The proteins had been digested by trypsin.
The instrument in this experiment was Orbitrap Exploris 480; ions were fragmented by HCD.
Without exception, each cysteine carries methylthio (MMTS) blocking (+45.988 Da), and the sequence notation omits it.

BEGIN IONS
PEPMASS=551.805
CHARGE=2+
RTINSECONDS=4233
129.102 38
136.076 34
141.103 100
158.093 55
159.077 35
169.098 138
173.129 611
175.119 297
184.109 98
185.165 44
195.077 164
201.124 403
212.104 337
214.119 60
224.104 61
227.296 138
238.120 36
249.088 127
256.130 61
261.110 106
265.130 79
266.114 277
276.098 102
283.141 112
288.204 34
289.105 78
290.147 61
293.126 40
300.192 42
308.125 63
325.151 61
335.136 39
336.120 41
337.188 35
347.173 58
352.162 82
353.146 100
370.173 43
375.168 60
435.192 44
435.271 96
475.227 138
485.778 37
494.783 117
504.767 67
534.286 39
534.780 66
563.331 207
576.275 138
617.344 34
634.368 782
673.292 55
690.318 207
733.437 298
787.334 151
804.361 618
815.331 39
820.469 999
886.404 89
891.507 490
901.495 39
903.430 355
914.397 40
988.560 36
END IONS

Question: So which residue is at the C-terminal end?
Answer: Arginine, written R.

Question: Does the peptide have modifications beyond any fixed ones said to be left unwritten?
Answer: Negative.

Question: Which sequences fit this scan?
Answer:
  NPASVAQFLR: secure

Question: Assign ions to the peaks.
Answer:
ion	m/z
y7	820.469
y5	634.368
y8	891.507
b2	212.104
y6	733.437
y1	175.119
b3-NH3	266.114
y4	563.331
b2-NH3	195.077
internal PA	169.098
y9++	494.783
b3	283.141
internal PA-CO	141.103
b4-NH3	353.146
a2	184.109
y3	435.271
b4-H2O	352.162
b3-H2O	265.130
internal PAS	256.130
internal AQF	347.173
y1-NH3	158.093
b4	370.173
y9-H2O++	485.778
y9	988.560
internal PAS-H2O	238.120
internal AS	159.077
y2	288.204
y5-NH3	617.344

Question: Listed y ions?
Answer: y1, y2, y3, y4, y5, y6, y7, y8 and y9.

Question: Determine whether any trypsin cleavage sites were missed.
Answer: None.

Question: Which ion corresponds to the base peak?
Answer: Ion y7 is the peak at m/z 820.469: the last 7 residues (SVAQFLR), charge 1+.